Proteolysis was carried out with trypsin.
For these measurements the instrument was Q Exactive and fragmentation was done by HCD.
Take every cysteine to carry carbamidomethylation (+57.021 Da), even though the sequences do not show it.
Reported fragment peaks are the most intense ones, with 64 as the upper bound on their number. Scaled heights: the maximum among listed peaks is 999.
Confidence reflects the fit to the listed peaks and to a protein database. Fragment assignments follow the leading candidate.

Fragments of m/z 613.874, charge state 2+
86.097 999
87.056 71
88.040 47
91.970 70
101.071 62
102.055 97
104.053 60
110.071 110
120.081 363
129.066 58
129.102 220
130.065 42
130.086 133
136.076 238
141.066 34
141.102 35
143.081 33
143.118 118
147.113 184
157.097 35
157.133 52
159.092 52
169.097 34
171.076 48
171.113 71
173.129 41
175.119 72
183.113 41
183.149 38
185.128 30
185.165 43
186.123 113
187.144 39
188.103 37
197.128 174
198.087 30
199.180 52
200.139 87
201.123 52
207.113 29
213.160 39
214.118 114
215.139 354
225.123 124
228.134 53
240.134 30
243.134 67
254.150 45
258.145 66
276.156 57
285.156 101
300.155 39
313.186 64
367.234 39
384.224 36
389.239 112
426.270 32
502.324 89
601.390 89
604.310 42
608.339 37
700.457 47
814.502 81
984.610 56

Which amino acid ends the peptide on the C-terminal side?
Lysine (K).

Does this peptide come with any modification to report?
None to report.

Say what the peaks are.
147.113 (y1), 276.156 (y2), 389.239 (y3), 502.324 (y4), 601.390 (y5), 700.457 (y6), 814.502 (y7), 984.610 (y9), 243.134 (b2), 300.155 (b3), 129.102 (y1-H2O), 130.086 (y1-NH3), 258.145 (y2-H2O), 225.123 (b2-H2O), 608.339 (b6-H2O), 102.055 (a1), 215.139 (a2), 143.118 (internal-LG-CO), 171.113 (internal-LG), 185.165 (internal-VI-CO), 186.123 (internal-NV-CO), 200.139 (internal-LN-CO), 213.160 (internal-VI), 214.118 (internal-NV), 228.134 (internal-LN), 285.156 (internal-GLN), 313.186 (internal-NVV), 384.224 (internal-GLNV), 426.270 (internal-LNVV), 86.097 (Imm-L/I), 87.056 (Imm-N)

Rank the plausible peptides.
ELGLNVVILEK, very high

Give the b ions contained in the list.
b2 and b3.

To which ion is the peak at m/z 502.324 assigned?
The annotation at m/z 502.324 is y4, which stands for the last 4 residues (ILEK), charge 1+.

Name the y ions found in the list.
y1, y2, y3, y4, y5, y6, y7 and y9.

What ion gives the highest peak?
That's Imm-L/I at m/z 86.097, in other words the immonium ion of leucine or isoleucine.